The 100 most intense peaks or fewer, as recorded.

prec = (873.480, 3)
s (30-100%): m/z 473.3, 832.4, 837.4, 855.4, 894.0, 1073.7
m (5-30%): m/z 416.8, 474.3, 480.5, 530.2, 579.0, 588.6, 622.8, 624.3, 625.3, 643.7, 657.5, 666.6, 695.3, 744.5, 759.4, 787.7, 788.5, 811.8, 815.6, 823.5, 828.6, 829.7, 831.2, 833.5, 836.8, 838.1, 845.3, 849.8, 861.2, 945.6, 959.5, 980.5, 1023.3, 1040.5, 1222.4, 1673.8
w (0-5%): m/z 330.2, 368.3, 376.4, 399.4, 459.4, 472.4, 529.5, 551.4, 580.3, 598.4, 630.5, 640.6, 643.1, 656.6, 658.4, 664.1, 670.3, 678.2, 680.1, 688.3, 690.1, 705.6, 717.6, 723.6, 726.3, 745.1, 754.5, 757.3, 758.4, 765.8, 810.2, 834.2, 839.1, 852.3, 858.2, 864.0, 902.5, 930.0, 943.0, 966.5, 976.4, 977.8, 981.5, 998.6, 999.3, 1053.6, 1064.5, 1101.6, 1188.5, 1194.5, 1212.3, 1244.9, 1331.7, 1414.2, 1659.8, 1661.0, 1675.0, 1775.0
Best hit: [+229.1629]-K[+229.1629]AGEDGEVSGEGVLPFDPK[+229.1629]
Conf.: high
Other candidates: none found
PTMs: a TMT 6/10/11-plex tag on the N-terminus, a TMT 6/10/11-plex tag on K1 and a TMT 6/10/11-plex tag on K19
Theoretical neutral mass: 2617.4208 Da
Cleavages seen: 9 of 18
Protein match: Activating signal cointegrator 1 complex subunit 3 (Ascc3, E9PZJ8)
Protein positions: 353-371
Taxon: Mus musculus
Neutral mass: 2617.418 Da
Residues the ladder does not order: K1-E4, G6-S9, G10-E11, P15-D17
Marked peaks: 376.4 y1 | 473.3 y2 | 474.3 y2 M+1 | 480.5 b5²⁺ | 630.5 a2 | 666.6 b9²⁺ | 759.4 b11²⁺ | 787.7 b12²⁺ | 832.4 y5 | 833.5 y5 M+1 | 837.4 b13²⁺ | 894.0 b14²⁺ | 945.6 y6 | 959.5 b5 | 998.6 b6-H2O | 1073.7 b17²⁺ | 1101.6 y8 | 1331.7 b9 | 1659.8 y14 | 1673.8 b13 | 1675.0 b13 M+1 | 1775.0 y15

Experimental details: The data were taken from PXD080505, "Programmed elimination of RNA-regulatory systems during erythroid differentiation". Species in the dataset: Homo sapiens and Mus musculus. The sample: material: sorted blood reticulocytes; method: TMT multiplexed, SPS-MS3 with FAIMS; fraction: BPRP fraction 02. The peptides result from digestion with trypsin. MS/MS fragmentation: CID. MS2 resolution: low (0.5 m/z tolerance).